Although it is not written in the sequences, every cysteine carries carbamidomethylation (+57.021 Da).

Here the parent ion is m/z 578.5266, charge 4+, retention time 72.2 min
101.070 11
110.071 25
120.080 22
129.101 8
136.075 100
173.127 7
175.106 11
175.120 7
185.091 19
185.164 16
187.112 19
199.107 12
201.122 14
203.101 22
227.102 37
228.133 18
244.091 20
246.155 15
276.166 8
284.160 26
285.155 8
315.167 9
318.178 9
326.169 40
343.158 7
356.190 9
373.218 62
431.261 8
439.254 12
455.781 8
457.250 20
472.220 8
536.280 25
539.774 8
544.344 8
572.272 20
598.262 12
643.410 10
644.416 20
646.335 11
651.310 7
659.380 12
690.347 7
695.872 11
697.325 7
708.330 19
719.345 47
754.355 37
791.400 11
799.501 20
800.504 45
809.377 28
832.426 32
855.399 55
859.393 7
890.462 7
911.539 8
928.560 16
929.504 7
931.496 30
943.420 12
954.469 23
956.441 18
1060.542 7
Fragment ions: y1 = 175.12; y2 = 276.17; y3 = 373.22; y3++ = 187.11; y4 = 536.28; y5 = 651.31; y6 = 708.33; y7 = 809.38; y8 = 956.44; y3-NH3 = 356.19; Imm-Q = 101.07; Imm-H = 110.07; Imm-F = 120.08; Imm-Y = 136.08
Likeliest peptide: NPVRPQFTDHYFTGDYPTR - 90%
Chemical formula: C105H147N29O31
Theoretical neutral mass: 2310.0818 Da
Matched intensity: 30%
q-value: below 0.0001
Stretches of unproven order: N1-Y11
Probable second peptide in the scan: AGVQGVVILNGK, charge 2, m/z 577.85; its peaks: b3 = 228.13; y3 = 318.18; y4 = 431.26; y5 = 544.34; y6 = 643.41; y8 = 799.50

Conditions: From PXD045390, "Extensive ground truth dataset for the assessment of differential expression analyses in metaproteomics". Digestion protease: trypsin. Instrument used: Orbitrap Exploris 480. Fragmentation used: HCD.